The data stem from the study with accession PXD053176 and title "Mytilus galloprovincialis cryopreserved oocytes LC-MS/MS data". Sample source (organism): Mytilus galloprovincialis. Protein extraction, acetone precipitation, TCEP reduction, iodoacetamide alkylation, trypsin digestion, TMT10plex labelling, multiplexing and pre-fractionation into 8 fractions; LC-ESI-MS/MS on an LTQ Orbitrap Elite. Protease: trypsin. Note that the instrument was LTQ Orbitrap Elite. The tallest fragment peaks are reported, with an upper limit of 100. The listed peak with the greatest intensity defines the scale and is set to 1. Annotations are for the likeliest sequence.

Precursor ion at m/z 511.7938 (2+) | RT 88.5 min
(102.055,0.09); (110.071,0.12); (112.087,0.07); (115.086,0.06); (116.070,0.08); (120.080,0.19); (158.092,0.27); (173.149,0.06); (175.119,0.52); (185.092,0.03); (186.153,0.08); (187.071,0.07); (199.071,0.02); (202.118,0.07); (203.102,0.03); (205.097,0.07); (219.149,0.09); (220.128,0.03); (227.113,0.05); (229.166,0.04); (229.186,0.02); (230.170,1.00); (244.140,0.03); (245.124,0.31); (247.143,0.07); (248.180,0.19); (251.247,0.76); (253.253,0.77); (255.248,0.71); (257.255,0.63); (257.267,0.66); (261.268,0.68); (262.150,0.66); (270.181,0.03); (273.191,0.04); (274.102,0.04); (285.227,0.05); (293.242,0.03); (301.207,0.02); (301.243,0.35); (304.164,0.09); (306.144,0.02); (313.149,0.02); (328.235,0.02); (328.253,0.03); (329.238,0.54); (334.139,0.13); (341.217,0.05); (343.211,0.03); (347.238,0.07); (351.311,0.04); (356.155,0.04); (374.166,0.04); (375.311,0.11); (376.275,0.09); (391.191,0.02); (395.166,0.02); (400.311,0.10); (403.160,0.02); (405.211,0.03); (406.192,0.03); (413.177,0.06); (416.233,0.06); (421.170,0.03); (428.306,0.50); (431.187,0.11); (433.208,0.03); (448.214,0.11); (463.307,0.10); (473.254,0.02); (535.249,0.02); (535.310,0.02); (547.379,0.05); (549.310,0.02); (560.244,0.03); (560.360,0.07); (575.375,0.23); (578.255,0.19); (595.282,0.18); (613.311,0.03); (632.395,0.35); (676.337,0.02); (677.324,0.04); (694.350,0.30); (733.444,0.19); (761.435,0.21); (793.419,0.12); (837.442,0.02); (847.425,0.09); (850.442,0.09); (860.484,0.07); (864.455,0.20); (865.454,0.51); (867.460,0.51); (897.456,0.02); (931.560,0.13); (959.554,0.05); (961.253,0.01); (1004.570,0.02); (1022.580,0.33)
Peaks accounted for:
175.119	y1 +R
262.150	y2 +S
391.191	y3 +E
448.214	y4 +G
595.282	y5 +F
694.350	y6 +V
329.238	b1 +[TMT6plex]-V
428.306	b2 +V
575.375	b3 +F
632.395	b4 +G
761.435	b5 +E
158.092	y1-17
244.140	y2-18
245.124	y2-17
374.166	y3-17
431.187	y4-17
578.255	y5-17
676.337	y6-18
677.324	y6-17
301.243	a1
400.311	a2
547.379	a3
733.444	a5
1022.580	precursor
274.102	int(GES)
304.164	int(VFG)
334.139	int(FGE)
421.170	int(FGES)
433.208	int(VFGE)
102.055	E immonium
112.087	R-17 immonium
120.080	F immonium
230.170	intact tag
Top candidate: [TMT6plex]-VVFGESR
Match probability: 99%
PTMs: a TMT 6/10/11-plex tag on the N-terminus
Elemental formula: C43[13C]4H76N11[15N]O13
Calculated mass: 1021.5759 Da
Matched intensity: 46%
Cleavages seen: 6 of 6
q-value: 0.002
Residues whose order the peaks leave open: none